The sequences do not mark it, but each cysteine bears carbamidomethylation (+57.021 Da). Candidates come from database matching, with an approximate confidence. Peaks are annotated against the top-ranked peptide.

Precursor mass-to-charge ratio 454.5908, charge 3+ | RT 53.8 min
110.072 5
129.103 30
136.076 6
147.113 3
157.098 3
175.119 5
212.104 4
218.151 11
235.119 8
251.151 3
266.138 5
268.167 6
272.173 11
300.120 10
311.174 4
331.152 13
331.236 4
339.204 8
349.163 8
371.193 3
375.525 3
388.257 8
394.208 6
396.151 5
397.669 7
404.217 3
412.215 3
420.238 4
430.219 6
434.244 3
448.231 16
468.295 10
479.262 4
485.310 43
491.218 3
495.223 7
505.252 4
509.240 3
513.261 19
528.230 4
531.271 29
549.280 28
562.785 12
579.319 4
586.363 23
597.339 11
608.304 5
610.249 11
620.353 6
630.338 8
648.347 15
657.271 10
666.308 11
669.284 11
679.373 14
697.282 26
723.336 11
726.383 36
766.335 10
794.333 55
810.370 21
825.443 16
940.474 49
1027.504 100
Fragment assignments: y1 +K 147.113; y2 +A 218.151; y3 +L 331.236; y4 +G 388.257; y5 +P 485.310; y6 +T 586.363; b2 +HP 235.119; b3 +N 349.163; b4 +V 448.231; b5 +T 549.280; b6 +V 648.347; y1-H2O 129.103; b3-H2O 331.152; b4-H2O 430.219; b5-H2O 531.271; b5-H2O++ 266.138; b6-H2O 630.338; a4 420.238; a6 620.353; int PGL 268.167; int PNV 311.174; int PGLA 339.204; imm H 110.072
Proposed sequence: HPNVTVQTPGLAK
Est. probability: 99%
Mods: none | Explained intensity: 35% | Residues whose order the peaks leave open: H1-P2

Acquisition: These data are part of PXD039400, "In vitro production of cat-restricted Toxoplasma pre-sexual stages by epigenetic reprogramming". Species listed for the study: Homo sapiens and Toxoplasma gondii RH. Sample conditions: strain: RH AP2XII-1 mAID / AP2XI-2 mAID; material: infected human foreskin fibroblast cells; genotype: AP2XII-1 and AP2XI-2 conditional double knockdown (auxin-inducible degron); treatment: indole-3-acetic acid (AP2 depletion); time: 48 h; medium: DMEM with 10% fetal bovine serum. The proteins underwent trypsin digestion. Instrument: Q Exactive HF.